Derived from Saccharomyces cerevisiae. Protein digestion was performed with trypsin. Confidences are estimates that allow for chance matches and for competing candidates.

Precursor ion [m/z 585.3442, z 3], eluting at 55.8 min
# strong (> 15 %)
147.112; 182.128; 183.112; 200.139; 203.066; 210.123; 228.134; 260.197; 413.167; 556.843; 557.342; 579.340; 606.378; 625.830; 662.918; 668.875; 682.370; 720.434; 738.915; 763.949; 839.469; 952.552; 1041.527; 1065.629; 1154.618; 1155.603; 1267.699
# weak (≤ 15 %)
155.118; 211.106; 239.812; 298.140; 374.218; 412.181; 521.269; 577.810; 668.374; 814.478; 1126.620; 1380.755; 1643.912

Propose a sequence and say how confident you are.
1) QVSDIVNRIENIIIK 99%

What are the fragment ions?
mz,ion
147.112,y1
200.139,a2
203.066,internal-SD
210.123,b2-H2O
211.106,b2-NH3
228.134,b2
260.197,y2
298.140,b3-NH3
412.181,b4-H2O
413.167,b4-NH3
556.843,y9(2+)
557.342,y9(2+) isotope
577.810,b10(2+)
579.340,prec-H2O(3+)
606.378,y10(2+)
625.830,b11-H2O(2+)
662.918,y11(2+)
682.370,b12-H2O(2+)
720.434,y12(2+)
738.915,b13-H2O(2+)
763.949,y13(2+)
1126.620,a10
1154.618,b10

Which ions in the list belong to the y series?
y1, y2, y9, y10, y11, y12 and y13.